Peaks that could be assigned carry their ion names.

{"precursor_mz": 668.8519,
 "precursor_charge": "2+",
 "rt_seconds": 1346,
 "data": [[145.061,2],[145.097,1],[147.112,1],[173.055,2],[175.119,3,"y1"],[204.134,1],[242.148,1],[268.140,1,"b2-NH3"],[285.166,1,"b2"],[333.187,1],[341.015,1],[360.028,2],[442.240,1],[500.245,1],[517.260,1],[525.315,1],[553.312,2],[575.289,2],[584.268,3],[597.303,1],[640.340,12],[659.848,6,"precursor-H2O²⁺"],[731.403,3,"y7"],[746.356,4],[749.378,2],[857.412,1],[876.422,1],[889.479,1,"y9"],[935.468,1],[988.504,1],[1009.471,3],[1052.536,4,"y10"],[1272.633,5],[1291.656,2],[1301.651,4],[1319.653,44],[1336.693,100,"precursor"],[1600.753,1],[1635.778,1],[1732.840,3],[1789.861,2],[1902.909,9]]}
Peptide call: QRYSAPATLSSR (90%)
Formula: C56H93N19O19
Share of listed intensity explained: 50%
Bonds covered: 4 of 11
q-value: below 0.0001
Taxon: Homo sapiens
Neutral mass: 1335.689 Da

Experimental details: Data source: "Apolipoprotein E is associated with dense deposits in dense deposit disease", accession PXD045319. The sample was obtained from Homo sapiens. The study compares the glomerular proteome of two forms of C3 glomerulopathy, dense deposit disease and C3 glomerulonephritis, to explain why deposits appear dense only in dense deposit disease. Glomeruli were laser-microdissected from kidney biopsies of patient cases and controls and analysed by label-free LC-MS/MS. Protease for the digest: trypsin.